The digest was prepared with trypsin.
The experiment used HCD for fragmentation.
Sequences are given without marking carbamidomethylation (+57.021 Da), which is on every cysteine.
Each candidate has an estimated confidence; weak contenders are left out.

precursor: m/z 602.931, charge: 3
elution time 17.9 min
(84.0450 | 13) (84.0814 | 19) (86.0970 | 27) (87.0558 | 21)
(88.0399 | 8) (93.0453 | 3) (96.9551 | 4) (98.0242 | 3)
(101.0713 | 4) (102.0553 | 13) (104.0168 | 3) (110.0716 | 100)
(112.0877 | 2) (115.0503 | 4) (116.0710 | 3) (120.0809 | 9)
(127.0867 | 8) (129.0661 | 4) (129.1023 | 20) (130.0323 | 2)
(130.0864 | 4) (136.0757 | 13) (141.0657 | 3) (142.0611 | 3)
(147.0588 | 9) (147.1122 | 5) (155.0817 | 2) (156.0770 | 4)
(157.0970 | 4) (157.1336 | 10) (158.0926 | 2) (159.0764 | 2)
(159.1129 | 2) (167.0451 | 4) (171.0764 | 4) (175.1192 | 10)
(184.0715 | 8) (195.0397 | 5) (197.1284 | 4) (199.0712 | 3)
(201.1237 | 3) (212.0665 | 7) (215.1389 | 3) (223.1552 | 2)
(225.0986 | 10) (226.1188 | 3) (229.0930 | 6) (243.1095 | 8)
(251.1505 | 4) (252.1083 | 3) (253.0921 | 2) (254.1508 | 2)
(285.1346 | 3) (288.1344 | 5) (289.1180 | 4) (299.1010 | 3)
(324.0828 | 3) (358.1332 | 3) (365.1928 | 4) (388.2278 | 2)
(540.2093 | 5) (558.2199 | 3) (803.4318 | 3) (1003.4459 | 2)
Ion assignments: y2 +HS = 243.1095, y5 +EAD = 558.2199, b2 +NN = 229.0930, b3 +E = 358.1332, y1-H2O = 88.0399, y2-H2O = 225.0986, y5-H2O = 540.2093, y9-H2O = 1003.4459, b2-NH3 = 212.0665, a1 = 87.0558, internal HL-CO = 223.1552, internal HL = 251.1505, internal NH = 252.1083, internal DH = 253.0921, internal FH = 285.1346, internal HLN = 365.1928, immonium E-H2O = 84.0450, immonium L/I = 86.0970, immonium E = 102.0553, immonium H = 110.0716, immonium F = 120.0809
Proposed peptides:
- NNEGSFHLNHVEADHS 0.90
PTMs: none | Formula: C75H107N25O28 | Explained intensity: 54% | Bond coverage: 4 of 15 | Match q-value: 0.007 | Measured neutral mass: 1805.771 Da | Order not fixed by the main ion series: G4-V11, E12-D14, H15-S16